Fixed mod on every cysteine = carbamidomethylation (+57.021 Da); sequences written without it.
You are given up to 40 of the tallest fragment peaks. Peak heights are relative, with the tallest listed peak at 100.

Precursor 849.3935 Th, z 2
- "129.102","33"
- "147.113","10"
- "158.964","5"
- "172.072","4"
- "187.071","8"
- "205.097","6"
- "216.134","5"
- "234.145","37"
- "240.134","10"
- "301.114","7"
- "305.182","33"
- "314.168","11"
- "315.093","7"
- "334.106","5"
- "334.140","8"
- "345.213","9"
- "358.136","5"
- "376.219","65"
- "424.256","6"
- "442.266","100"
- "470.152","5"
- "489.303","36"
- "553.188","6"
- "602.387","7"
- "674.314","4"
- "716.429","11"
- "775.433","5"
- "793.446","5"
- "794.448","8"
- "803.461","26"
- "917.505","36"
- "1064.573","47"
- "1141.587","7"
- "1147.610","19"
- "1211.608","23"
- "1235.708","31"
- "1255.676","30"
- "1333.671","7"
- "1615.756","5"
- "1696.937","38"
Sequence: ADNGEM[Oxidation]FNSNIIAASK [high]
PTMs: oxidation on M6 | Formula: C70H112N20O27S | Theoretical neutral mass: 1696.7726 Da | Cleavages seen: 14 of 15 | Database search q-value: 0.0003 | Protein: Putative blue (Type 1) copper domain protein (NVIE_003430, A0A060HCS4) | Position in protein: 219-234
Marked peaks:
129.10: y1-H2O
147.11: y1
172.07: internal-NG
187.07: b2
216.13: y2-H2O
234.15: y2
301.11: b3
305.18: y3
334.11: internal-GEM[Oxidation]
358.14: b4
376.22: y4
470.15: b5-NH3
489.30: y5
602.39: y6
716.43: y7
803.46: y8
917.51: y9
1064.57: y10
1147.61: y11-CH4SO
1211.61: y11
1333.67: y13-CH4SO

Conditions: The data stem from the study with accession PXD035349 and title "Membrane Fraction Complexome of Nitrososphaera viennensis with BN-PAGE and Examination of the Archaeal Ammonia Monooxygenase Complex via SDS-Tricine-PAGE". Organism(s): Nitrososphaera viennensis EN76. Recorded for this sample: strain: EN76; material: membrane fraction; medium: freshwater medium with ammonium chloride and pyruvate; setting: continuous bioreactor culture; extract: n-dodecyl-beta-D-maltoside solubilised membrane proteins, gel bands. The enzyme used for digestion was trypsin. The data come from Q Exactive HF. Peaks come from MaxQuant's processed lists, in which most multiply charged fragments are given as 1+.